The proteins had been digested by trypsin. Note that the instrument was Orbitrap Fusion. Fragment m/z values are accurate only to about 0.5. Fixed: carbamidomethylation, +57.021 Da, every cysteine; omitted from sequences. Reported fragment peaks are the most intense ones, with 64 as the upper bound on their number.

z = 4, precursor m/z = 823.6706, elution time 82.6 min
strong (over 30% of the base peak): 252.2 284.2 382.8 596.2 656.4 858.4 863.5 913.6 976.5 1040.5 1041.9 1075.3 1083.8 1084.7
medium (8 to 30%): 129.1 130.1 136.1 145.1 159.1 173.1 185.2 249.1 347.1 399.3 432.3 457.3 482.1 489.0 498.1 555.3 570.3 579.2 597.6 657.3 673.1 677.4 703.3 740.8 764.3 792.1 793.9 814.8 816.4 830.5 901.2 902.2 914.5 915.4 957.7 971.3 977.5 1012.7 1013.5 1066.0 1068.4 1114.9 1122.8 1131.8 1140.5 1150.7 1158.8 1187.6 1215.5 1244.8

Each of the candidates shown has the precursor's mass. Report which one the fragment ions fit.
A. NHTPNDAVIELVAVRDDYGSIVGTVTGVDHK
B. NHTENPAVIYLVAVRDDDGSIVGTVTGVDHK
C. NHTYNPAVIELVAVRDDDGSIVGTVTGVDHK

Choice B, NHTENPAVIYLVAVRDDDGSIVGTVTGVDHK. b and y ions matched to peaks: 15 for A, 26 for B and 15 for C.

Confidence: near certain, 99%
Fragment ions: 284.2 is y2 | 399.3 is y3 | 555.3 is y5 | 656.4 is y6 | 913.6 is y9 | 457.3 is y9²⁺ | 1012.7 is y10 | 971.3 is y19²⁺ | 1158.8 is y22²⁺ | 1215.5 is y23²⁺ | 252.2 is b2 | 482.1 is b4 | 596.2 is b5 | 347.1 is b6²⁺ | 764.3 is b7 | 382.8 is b7²⁺ | 863.5 is b8 | 432.3 is b8²⁺ | 976.5 is b9 | 489.0 is b9²⁺ | 570.3 is b10²⁺ | 1040.5 is b19²⁺ | 1083.8 is b20²⁺ | 1140.5 is b21²⁺ | 129.1 is y1-H2O | 579.2 is b5-NH3 | 830.5 is b15-H2O²⁺ | 1075.3 is b20-H2O²⁺ | 1131.8 is b21-H2O²⁺ | 136.1 is Y immonium | 657.3 is y6 M+1 | 914.5 is y9 M+1 | 977.5 is b9 M+1 | 1013.5 is y10 M+1